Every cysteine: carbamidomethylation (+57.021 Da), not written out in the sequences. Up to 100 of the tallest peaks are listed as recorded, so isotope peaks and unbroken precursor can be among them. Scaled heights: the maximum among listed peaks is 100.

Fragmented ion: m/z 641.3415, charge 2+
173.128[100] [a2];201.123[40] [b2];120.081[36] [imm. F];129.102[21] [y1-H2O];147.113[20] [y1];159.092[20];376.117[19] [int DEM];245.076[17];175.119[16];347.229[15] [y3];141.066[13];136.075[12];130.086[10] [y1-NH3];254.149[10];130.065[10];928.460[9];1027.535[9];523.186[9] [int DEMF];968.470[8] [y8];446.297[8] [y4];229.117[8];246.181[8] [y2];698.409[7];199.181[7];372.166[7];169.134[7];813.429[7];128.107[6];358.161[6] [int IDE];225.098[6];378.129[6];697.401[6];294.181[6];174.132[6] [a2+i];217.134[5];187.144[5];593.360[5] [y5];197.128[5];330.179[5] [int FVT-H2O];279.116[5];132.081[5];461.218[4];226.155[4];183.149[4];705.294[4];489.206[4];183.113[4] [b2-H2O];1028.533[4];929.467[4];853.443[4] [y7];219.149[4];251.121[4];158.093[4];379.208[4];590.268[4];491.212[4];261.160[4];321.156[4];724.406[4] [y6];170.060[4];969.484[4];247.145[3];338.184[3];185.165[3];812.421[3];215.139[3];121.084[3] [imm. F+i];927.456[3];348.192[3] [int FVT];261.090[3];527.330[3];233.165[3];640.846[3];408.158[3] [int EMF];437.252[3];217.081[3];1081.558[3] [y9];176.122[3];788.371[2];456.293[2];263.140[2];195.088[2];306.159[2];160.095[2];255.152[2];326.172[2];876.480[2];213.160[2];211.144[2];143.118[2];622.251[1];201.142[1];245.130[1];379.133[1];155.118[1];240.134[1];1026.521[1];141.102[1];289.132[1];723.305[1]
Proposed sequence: SLIDEMFVTVK (high)
Modifications: none
Formula: C58H96N12O18S
Precursor mass error: -0.1 ppm
Bonds covered: 9 of 10
Protein match: Peptide deformylase (def, Q73M64)
Residues: 27-37
Organism: Treponema denticola
Observed mass: 1280.668 Da

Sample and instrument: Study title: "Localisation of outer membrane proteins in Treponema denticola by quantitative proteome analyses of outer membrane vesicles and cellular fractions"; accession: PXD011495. The sample originates from Treponema denticola ATCC 35405. Sample conditions: strain: ATCC 35405. Digestion of the proteins employed trypsin. Measured on Q Exactive.